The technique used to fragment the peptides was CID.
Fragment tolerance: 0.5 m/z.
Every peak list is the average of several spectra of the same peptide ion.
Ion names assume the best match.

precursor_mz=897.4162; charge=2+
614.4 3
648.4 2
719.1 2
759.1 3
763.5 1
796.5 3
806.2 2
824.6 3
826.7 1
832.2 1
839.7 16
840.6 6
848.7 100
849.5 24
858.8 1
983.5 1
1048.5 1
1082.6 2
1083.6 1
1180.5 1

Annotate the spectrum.
648.4 y5 | 763.5 y6 +D | 614.4 b6 | 759.1 b13 2+ | 824.6 b14 2+ +M | 983.5 y8-H3PO4 | 1082.6 y9-H3PO4 | 796.5 b8-H3PO4 | 1048.5 b10-H3PO4 | 848.7 prec-H3PO4 2+ | 1083.6 y9-H3PO4 iso1

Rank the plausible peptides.
LRGTADVT(ph)HDLQEMK (99%)

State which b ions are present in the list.
b6, b13 and b14.

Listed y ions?
y5 and y6.